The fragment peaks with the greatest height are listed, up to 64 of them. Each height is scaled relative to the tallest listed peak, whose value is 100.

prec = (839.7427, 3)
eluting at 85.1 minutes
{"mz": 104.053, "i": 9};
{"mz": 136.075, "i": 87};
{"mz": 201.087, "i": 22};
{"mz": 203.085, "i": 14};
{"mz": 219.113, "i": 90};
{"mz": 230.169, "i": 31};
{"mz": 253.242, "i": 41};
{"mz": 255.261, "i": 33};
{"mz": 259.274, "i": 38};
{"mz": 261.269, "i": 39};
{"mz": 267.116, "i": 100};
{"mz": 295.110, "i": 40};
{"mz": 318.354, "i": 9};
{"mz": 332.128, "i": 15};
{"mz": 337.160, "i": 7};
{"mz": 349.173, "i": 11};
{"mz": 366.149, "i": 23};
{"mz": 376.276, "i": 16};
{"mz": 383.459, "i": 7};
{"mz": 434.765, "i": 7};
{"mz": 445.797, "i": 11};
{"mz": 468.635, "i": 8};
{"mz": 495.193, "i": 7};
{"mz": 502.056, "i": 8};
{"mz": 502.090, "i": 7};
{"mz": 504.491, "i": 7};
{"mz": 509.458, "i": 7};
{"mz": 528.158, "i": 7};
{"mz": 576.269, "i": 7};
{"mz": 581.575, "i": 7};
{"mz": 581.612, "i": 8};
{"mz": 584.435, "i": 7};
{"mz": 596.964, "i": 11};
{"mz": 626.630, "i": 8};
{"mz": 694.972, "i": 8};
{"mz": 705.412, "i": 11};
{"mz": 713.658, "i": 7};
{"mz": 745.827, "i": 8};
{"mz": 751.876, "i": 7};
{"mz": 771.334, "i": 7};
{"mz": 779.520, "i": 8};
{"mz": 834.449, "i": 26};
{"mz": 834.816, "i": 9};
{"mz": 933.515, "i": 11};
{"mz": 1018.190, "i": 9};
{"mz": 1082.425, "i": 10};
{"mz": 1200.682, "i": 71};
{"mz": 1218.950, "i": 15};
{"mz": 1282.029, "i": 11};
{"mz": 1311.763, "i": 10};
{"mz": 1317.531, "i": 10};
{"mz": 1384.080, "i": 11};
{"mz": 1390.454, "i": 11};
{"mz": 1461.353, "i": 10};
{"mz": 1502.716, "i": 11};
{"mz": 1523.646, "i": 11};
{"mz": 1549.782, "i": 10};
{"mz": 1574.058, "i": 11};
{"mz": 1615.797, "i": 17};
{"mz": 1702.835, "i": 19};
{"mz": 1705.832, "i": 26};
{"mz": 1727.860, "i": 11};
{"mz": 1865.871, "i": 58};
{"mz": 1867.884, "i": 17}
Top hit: YMAEYSSEEARPGIVENSQK[+229.1629]
Conf.: fairly confident
Modifications: a TMT 6/10/11-plex tag on K20
Chemical formula: C105[13C]4H170N27[15N]O38S
Calculated monoisotopic mass: 2516.2056 Da
Intensity explained: 38%
Bond coverage: 8 of 19
Protein match: 14-3-3 protein epsilon (MGAL_10B073787, A0A8B6CCD5)
Residues: 136-155
Residues whose order the peaks leave open: Y1-M2, Y5-R11, P12-I14, N17-Q19
Labelled peaks: 104.05 imm. M; 136.08 imm. Y; 230.17 whole tag; 267.12 a(2); 295.11 b(2); 332.13 internal MAE; 366.15 b(3); 376.28 y(1); 495.19 b(4); 705.41 y(4); 834.45 y(5); 933.52 y(6); 1200.68 y(9); 1317.53 b(11)

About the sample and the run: The sample was sourced from Mytilus galloprovincialis. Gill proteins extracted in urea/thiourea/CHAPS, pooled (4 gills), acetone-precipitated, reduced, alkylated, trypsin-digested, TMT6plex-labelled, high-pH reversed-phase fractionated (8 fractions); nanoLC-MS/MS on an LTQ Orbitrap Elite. Sample details: run type: fraction series; material: gills; mixed conditions: control, solvent control (acetone) and TDCPP 10 µg/L at 7 and 28 days; extract: high pH reversed-phase peptide fraction; fraction: fraction 8. Peptides were produced with trypsin as the protease. Run on LTQ Orbitrap Elite.